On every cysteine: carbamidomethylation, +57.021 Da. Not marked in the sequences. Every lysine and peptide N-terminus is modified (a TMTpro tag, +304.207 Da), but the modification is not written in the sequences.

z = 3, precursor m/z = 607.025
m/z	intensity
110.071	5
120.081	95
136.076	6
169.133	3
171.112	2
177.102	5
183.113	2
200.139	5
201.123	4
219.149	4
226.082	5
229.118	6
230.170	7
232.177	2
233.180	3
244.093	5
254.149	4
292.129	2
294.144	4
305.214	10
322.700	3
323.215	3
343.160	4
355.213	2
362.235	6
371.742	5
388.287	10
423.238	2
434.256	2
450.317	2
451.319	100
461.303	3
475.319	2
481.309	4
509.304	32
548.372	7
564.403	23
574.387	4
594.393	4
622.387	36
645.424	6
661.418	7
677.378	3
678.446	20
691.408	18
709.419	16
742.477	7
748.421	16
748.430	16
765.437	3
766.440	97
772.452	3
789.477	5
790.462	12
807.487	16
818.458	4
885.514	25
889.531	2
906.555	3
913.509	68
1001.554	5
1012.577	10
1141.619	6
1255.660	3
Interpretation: GFISGFVENIK
Confidence: 99%
Bonds covered: 10 of 10 | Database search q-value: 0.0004 | Taxon: Python bivittatus
Matched peaks: [(451.319, "y1"), (766.440, "b5"), (120.081, "Imm-F"), (913.509, "b6"), (622.387, "b3"), (509.304, "b2"), (885.514, "a6"), (564.403, "y2"), (678.446, "y3"), (691.408, "b4-18"), (807.487, "y4"), (709.419, "b4"), (748.430, "b5-18"), (790.462, "y4-17"), (305.214, "whole tag"), (1012.577, "b7"), (661.418, "y3-17"), (1141.619, "b8"), (229.118, "int VE"), (362.235, "b1"), (244.093, "int EN"), (226.082, "int EN-18"), (789.477, "y4-18"), (343.160, "int VEN"), (201.123, "int IS"), (594.393, "a3"), (481.309, "a2"), (1255.660, "b9"), (906.555, "y5"), (889.531, "y5-17"), (292.129, "int SGF"), (183.113, "int IS-18")]

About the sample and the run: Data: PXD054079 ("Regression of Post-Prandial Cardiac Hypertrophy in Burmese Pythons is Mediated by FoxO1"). The biological source of the sample is Python bivittatus. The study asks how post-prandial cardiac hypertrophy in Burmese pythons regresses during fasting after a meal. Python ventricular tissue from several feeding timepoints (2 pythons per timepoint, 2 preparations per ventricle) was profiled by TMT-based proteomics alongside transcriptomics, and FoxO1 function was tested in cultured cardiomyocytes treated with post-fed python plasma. Digestion of the proteins employed trypsin. Instrument: Q Exactive HF-X. Where isotope peaks gave a fragment's charge, it was converted to its singly charged m/z.